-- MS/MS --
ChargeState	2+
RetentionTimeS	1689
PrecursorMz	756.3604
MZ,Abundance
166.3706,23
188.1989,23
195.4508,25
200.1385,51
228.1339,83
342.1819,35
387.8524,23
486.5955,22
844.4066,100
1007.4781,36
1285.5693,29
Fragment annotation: 844.4066 (y8), 1007.4781 (y9), 228.1339 (b2), 342.1819 (b3), 200.1385 (a2)
Peptide call: NLNYYPLDNSGNK
Reliability: 90%
Modified residues: none | Molecular formula: C66H98N18O23 | Calculated mass: 1510.7052 Da | Mass error: +0.7 ppm | Share of listed intensity explained: 68% | Bonds covered: 4 of 12 | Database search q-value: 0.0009 | Neutral mass: 1510.706 Da | Residues whose order the peaks leave open: N1-L2, P6-K13

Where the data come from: Sample details: organism: Plasmodium falciparum. Peptides were generated by digestion with trypsin. Ion dissociation was performed by HCD.